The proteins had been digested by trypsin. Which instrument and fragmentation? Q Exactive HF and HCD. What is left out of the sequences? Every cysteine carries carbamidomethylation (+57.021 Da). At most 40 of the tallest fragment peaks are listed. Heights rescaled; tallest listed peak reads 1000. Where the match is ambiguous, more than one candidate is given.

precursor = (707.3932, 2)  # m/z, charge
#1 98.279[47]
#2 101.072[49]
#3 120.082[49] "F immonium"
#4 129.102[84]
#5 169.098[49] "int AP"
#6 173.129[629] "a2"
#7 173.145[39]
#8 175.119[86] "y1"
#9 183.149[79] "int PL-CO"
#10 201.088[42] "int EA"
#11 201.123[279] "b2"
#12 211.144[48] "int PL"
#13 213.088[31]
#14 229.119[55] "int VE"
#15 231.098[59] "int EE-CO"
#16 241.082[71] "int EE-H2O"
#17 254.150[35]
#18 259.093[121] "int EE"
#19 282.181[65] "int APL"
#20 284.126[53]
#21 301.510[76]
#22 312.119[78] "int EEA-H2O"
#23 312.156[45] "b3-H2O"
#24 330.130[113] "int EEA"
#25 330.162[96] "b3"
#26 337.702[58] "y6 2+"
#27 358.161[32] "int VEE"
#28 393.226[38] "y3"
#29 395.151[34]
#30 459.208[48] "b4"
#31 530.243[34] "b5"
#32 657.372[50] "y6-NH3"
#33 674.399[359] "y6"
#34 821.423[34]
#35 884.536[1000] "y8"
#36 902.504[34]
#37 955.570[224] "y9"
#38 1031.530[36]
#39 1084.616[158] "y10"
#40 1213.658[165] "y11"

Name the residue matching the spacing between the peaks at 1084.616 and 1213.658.
Subtraction gives 129.042, which matches the residue mass of glutamate (E) (129.043).

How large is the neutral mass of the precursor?
1412.772 Da, found by subtracting 1.00728 from the m/z and multiplying the difference by 2.

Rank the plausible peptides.
  TVEEAPLPALFAR (99%)

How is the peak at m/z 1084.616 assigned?
The peak at m/z 1084.616 is y10: the last 10 residues (EAPLPALFAR), charge 1+.

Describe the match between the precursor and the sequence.
Against the calculated m/z of 707.3905, the error is +3.9 ppm.

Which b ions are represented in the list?
b2, b3, b4 and b5.

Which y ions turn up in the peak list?
y1, y3, y6, y8, y9, y10 and y11.